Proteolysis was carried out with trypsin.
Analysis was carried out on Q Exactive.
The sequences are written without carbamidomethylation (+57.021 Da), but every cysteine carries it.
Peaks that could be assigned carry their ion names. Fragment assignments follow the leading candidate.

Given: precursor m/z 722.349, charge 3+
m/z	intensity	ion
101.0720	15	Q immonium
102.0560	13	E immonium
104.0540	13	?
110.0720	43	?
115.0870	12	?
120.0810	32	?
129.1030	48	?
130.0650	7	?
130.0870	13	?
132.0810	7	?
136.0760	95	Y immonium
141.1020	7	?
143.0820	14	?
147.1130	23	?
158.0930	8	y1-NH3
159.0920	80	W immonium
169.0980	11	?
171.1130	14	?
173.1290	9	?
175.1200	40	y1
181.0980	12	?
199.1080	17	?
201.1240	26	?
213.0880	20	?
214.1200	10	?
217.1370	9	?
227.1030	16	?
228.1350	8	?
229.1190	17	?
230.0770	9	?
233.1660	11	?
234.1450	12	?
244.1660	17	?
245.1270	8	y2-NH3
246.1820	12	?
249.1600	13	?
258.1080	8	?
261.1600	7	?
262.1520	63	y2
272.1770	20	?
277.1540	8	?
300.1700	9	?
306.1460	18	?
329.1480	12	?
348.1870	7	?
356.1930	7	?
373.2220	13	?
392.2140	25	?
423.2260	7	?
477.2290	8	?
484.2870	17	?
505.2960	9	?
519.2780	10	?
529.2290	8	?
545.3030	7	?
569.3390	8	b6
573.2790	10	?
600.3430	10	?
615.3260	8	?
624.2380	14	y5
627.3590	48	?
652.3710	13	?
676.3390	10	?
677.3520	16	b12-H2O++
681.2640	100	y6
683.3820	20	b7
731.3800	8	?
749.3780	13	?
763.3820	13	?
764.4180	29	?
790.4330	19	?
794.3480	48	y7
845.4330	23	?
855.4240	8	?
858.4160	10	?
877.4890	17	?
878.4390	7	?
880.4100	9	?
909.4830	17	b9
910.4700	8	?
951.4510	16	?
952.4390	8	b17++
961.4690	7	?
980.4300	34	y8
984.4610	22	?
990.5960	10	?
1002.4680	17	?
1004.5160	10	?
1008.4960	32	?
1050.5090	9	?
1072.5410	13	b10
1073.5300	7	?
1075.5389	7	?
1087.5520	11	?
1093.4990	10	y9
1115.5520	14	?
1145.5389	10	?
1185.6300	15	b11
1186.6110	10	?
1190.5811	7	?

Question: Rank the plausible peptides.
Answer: KLAAGQNPEYLWIGCSDSR - 0.99

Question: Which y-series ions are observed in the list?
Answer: y1, y2, y5, y6, y7, y8 and y9.